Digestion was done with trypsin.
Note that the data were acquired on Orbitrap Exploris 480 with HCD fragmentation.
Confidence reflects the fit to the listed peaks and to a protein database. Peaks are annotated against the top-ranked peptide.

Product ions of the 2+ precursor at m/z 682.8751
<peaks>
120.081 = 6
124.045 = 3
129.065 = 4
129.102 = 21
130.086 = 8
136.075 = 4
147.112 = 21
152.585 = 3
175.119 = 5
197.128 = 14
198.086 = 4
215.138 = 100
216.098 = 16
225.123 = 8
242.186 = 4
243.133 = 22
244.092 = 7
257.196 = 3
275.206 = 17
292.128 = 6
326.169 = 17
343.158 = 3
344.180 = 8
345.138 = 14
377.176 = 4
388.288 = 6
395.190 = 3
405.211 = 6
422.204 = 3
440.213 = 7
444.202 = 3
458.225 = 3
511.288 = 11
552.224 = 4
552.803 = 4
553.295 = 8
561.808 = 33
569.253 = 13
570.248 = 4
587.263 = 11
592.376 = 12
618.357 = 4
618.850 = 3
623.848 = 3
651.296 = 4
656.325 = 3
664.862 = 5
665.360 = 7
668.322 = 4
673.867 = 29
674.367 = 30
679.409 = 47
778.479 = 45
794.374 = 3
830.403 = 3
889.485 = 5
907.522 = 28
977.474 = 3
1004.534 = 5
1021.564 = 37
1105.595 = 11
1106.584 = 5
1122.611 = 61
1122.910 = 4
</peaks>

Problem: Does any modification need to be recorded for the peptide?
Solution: No, there is none to report.

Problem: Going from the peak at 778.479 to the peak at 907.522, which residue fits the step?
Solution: Here the gap is 129.043, a match for glutamate (E) with its residue mass of 129.043.

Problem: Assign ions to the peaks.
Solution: 147.112 is y1; 275.206 is y2; 388.288 is y3; 592.376 is y5; 679.409 is y6; 778.479 is y7; 907.522 is y8; 1021.564 is y9; 511.288 is y9²⁺; 1122.611 is y10; 561.808 is y10²⁺; 618.357 is y11²⁺; 243.133 is b2; 344.180 is b3; 458.225 is b4; 587.263 is b5; 129.102 is y1-H2O; 130.086 is y1-NH3; 257.196 is y2-H2O; 1004.534 is y9-NH3; 1105.595 is y10-NH3; 552.803 is y10-H2O²⁺; 553.295 is y10-NH3²⁺; 225.123 is b2-H2O; 326.169 is b3-H2O; 440.213 is b4-H2O; 569.253 is b5-H2O; 668.322 is b6-H2O; 215.138 is a2; 673.867 is precursor-H2O²⁺; 674.367 is precursor-NH3²⁺; 198.086 is internal-TN-H2O; 216.098 is internal-TN; 242.186 is internal-IK; 244.092 is internal-NE; 292.128 is internal-SGF; 343.158 is internal-NEV; 345.138 is internal-TNE; 405.211 is internal-SGFI; 120.081 is imm F

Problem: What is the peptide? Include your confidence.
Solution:
  EITNEVSGFIKK - 0.99

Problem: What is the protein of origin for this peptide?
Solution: Elongation factor 1-alpha (eef-1A.1, P53013), residues 169 to 180.